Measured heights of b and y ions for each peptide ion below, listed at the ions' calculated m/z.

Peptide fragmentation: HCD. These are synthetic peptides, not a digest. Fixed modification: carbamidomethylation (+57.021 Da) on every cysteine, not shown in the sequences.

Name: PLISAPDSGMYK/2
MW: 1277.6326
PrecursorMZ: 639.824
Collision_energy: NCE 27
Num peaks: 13
147.113 15 y1
211.144 89 b2
310.176 4 y2
324.228 23 b3
411.260 8 b4
482.297 7 b5
534.755 3 y10^2
585.270 12 y5
797.350 65 y7
868.387 25 y8
955.419 100 y9
1068.503 98 y10
1181.587 17 y11

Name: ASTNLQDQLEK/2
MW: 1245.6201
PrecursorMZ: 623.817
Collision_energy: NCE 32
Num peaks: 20
147.113 39 y1
159.076 28 b2
276.155 31 y2
374.167 10 b4
389.239 23 y3
437.237 5 y7^2
487.251 15 b5
494.259 3 y8^2
517.298 27 y4
544.783 3 y9^2
588.299 2 y10^2
615.310 11 b6
632.325 72 y5
760.384 100 y6
873.468 69 y7
971.479 7 b9
987.511 47 y8
1088.558 20 y9
1100.522 2 b10
1175.590 3 y10

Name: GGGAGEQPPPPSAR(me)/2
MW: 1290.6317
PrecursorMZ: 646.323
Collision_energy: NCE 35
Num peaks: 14
172.072 4 b3
189.135 3 y1
243.109 6 b4
300.130 3 b5
368.211 9 y7^2
429.173 4 b6
444.257 4 y4
541.309 12 y5
557.231 3 b7
638.362 24 y6
735.415 100 y7
863.473 8 y8
992.516 2 y9
1049.537 3 y10

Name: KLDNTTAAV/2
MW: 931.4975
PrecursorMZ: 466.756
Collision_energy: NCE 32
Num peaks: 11
118.086 100 y1
189.123 58 y2
242.186 2 b2
260.160 3 y3
337.179 2 b6^2
357.213 10 b3
471.256 5 b4
572.304 11 b5
673.352 18 b6
744.389 65 b7
815.426 33 b8

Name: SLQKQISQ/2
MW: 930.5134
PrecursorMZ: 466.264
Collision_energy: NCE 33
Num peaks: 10
147.076 100 y1
201.123 62 b2
234.108 95 y2
329.182 32 b3
457.277 30 b4
475.251 7 y4
585.336 70 b5
603.346 58 y5
698.420 23 b6
731.405 46 y6

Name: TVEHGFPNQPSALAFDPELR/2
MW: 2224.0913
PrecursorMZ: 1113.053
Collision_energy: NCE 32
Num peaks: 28
175.119 6 y1
201.123 2 b2
288.203 14 y2
467.225 9 b4
514.298 100 y4
524.246 20 b5
629.325 3 y5
671.315 28 b6
776.394 2 y6
777.899 2 y14^2
847.431 5 y7
851.433 1 y15^2
882.410 3 b8
948.474 8 y17^2
960.515 3 y8
1010.469 9 b9
1012.995 2 y18^2
1031.552 2 y9
1118.584 2 y10
1215.637 22 y11
1265.591 1 b12
1343.695 2 y12
1378.675 2 b13
1457.738 2 y13
1554.791 33 y14
1701.859 4 y15
1711.807 8 b16
1758.881 7 y16

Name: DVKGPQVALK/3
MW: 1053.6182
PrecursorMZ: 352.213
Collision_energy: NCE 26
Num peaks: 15
147.113 92 y1
166.121 5 y3^2
215.103 21 b2
260.197 54 y2
328.211 6 y6^2
331.234 73 y3
400.219 43 b4
420.769 100 y8^2
430.302 75 y4
470.303 3 y9^2
497.272 6 b5
558.361 6 y5
625.330 16 b6
655.414 13 y6
712.435 40 y7

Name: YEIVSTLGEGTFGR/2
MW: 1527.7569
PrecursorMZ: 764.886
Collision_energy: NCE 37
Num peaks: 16
175.119 6 y1
232.140 3 y2
293.113 100 b2
362.175 4 y7^2
379.209 4 y3
406.197 18 b3
480.257 2 y4
505.266 2 b4
537.278 19 y5
666.321 4 y6
723.342 31 y7
836.426 14 y8
937.474 14 y9
1024.506 44 y10
1123.574 21 y11
1236.658 8 y12

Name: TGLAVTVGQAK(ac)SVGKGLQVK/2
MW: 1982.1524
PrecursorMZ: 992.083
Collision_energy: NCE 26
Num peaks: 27
147.113 6 y1
246.181 9 y2
272.160 21 b3
343.198 31 b4
374.240 8 y3
442.266 17 b5
543.314 6 b6
544.345 27 y5
642.382 13 b7
720.930 6 y14^2
729.462 34 y7
771.454 29 y15^2
820.988 34 y16^2
828.530 8 y8
856.507 22 y17^2
898.499 6 b10
913.049 6 y18^2
915.562 32 y9
919.031 16 b19^2
1068.605 7 b11
1085.668 19 y10
1156.705 31 y11
1284.763 8 y12
1341.785 100 y13
1440.853 39 y14
1541.901 48 y15
1640.969 6 y16

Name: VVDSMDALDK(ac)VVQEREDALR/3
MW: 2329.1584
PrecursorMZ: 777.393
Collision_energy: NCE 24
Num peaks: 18
199.144 16 b2
314.171 5 b3
359.240 2 y3
401.203 3 b4
508.760 2 y8^2
532.244 1 b5
558.294 2 y9^2
607.828 2 y10^2
647.271 2 b6
692.881 6 y11^2
750.394 11 y12^2
806.936 11 y13^2
842.455 14 y14^2
899.968 32 y15^2
965.489 14 y16^2
1009.005 20 y17^2
1066.518 100 y18^2
1116.052 8 y19^2

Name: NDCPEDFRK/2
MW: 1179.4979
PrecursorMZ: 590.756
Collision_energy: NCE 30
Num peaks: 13
147.113 2 y1
230.077 22 b2
303.214 2 y2
390.108 32 b3
396.206 15 y6^2
450.282 22 y3
476.221 51 y7^2
533.735 9 y8^2
565.309 8 y4
694.352 8 y5
791.405 100 y6
951.435 19 y7
1066.462 3 y8

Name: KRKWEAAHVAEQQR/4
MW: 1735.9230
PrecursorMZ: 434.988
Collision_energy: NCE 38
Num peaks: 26
175.119 3 y1
285.203 13 b2
300.192 3 b4^2
303.178 5 y2
336.523 4 b8^3
364.714 4 b5^2
400.232 5 b6^2
413.298 7 b3
431.236 18 y3
434.225 20 y7^2
435.751 24 b7^2
469.744 5 y8^2
504.280 64 b8^2
536.950 2 y13^3
553.815 4 b9^2
560.279 22 y4
569.784 4 y10^2
599.378 2 b4
631.316 100 y5
662.823 1 y11^2
728.420 4 b5
730.384 37 y6
799.457 5 b6
867.443 6 y7
870.494 11 b7
938.480 2 y8

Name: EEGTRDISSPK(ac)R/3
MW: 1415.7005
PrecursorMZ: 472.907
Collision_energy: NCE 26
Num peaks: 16
175.119 7 y1
221.642 34 y3^2
259.092 5 b2
265.158 14 y4^2
308.674 4 y5^2
345.224 5 y2
442.277 93 y3
500.780 6 y8^2
529.309 53 y4
551.304 5 y9^2
579.815 100 y10^2
616.341 70 y5
644.336 16 y11^2
688.290 3 b6
801.374 3 b7
844.452 2 y7